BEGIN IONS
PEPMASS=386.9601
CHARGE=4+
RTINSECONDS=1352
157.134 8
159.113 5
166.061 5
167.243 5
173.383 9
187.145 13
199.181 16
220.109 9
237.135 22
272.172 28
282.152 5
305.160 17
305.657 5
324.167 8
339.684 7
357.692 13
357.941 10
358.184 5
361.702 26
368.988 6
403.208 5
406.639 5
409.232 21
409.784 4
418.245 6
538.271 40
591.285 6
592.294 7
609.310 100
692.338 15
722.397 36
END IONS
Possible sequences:
1. VHSVDATIIAEHPR: 99%
Formula: C67H109N21O21
Calculated mass: 1543.8107 Da
Explained intensity: 40%
Bonds covered: 7 of 13
Protein: 2-C-methyl-D-erythritol 2,4-cyclodiphosphate synthase (ispDF, A0A0D8FUN2)
Protein's organism: Ferrimicrobium acidiphilum
Order taken from the database: V1-H2, V4-T7, A10-E11, P13-R14
Annotated peaks: {"272.172": "y(2)", "409.232": "y(3)", "305.160": "y(5)^2", "722.397": "y(6)", "361.702": "y(6)^2", "418.245": "y(7)^2", "237.135": "b(2)", "324.167": "b(3)", "591.285": "b(6)-H2O", "692.338": "b(7)-H2O"}

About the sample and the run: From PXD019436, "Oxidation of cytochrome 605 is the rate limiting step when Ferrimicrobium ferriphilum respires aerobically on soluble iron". The sample was prepared from Ferrimicrobium acidiphilum DSM 19497. Sample details: strain: DSM 19497; material: cells. Digested with trypsin. The peptide ions were fragmented by HCD; the mass spectrometer was Orbitrap Fusion.